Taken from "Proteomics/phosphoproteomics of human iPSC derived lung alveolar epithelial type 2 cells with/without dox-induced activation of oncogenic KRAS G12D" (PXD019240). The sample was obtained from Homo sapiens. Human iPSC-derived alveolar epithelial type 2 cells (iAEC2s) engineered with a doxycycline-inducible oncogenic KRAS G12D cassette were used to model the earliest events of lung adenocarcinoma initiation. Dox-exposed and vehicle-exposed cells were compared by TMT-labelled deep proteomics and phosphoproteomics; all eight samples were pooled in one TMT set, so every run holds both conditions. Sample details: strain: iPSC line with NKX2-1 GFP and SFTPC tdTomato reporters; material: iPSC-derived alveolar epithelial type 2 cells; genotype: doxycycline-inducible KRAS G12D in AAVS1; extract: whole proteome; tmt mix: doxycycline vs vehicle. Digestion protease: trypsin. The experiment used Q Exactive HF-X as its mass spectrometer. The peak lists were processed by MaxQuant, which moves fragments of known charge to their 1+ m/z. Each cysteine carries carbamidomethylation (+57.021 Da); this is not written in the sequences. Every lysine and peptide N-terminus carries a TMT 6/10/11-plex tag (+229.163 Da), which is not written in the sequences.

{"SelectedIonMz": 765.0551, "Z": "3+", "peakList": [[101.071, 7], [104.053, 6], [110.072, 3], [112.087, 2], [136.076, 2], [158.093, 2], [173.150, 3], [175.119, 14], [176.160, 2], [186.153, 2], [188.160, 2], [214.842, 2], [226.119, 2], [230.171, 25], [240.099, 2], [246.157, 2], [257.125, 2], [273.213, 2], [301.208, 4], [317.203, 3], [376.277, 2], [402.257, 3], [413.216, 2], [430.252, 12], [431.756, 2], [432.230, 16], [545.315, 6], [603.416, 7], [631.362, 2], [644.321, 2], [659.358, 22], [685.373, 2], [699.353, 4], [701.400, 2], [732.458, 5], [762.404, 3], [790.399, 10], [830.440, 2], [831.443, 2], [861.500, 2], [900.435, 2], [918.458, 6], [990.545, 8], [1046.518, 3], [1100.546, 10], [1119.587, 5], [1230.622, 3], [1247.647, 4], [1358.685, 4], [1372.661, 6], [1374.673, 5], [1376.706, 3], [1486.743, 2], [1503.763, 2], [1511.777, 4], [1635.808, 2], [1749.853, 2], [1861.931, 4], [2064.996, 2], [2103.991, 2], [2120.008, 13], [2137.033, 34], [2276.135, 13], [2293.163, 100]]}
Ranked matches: {"SDLNMQQQEEEEKAR": "very high"}
Mods: only the fixed ones
Theoretical neutral mass: 2292.1422 Da
Mass error: +0.6 ppm
Share of listed intensity explained: 63%
Cleavages seen: 14 of 14
Protein match: Bridge-like lipid transfer protein family member 2 (BLTP2, Q14667)
Location: 2199-2213
Taxon: Homo sapiens
Observed mass: 2292.143 Da
Residues whose order the peaks leave open: none
Matched peaks:
101.071,Imm-Q
104.053,Imm-M
112.087,Imm-R-NH3
158.093,y1-NH3
175.119,y1
230.171,tag ion
246.157,y2
317.203,b1
432.230,b2
545.315,b3
603.416,y3
631.362,a4
659.358,b4
732.458,y4
762.404,a5
790.399,b5
861.500,y5
918.458,b6
990.545,y6
1046.518,b7
1119.587,y7
1230.622,y8-NH3
1247.647,y8
1358.685,y9-NH3
1486.743,y10-NH3
1503.763,y10
1861.931,y13
2293.163,parent